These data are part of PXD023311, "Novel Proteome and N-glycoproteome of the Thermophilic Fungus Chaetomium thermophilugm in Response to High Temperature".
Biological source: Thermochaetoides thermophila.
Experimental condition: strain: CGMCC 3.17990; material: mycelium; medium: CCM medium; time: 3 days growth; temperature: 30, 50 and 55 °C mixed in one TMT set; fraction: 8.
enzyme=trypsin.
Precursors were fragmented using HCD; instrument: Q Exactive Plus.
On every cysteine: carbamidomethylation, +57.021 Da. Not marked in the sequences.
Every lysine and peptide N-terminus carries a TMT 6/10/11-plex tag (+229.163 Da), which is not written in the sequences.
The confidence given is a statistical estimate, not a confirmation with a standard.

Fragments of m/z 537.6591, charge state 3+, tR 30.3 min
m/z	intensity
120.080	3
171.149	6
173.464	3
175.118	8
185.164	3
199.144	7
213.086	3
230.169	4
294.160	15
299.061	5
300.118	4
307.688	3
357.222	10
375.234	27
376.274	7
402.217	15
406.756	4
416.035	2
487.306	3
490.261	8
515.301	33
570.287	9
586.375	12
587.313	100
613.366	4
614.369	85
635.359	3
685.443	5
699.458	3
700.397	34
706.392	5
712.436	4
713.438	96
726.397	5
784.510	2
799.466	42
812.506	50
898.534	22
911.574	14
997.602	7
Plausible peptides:
1) GDIVVVVLPDSIR: 0.99
Mods: only the fixed ones | Molecular formula: C70[13C]4H128N17[15N]O21 | Cleavages seen: 10 of 12 | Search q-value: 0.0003 | Protein match: Cystathionine beta-synthase (CTHT_0022050, G0S402) | Organism: Chaetomium thermophilum | Residues the ladder does not order: G1-D2, S11-I12
Annotation: internal VV-CO 171.149, y1 175.118, internal VV 199.144, internal PD 213.086, tag ion 230.169, y5^2 294.160, internal PDS 300.118, y3-H2O 357.222, y3 375.234, b2 402.217, a3 487.306, y4 490.261, b3 515.301, y5-NH3 570.287, a4 586.375, y5 587.313, b4 614.369, a5 685.443, y6 700.397, b5 713.438, a6 784.510, y7 799.466, b6 812.506, y8 898.534, b7 911.574, y9 997.602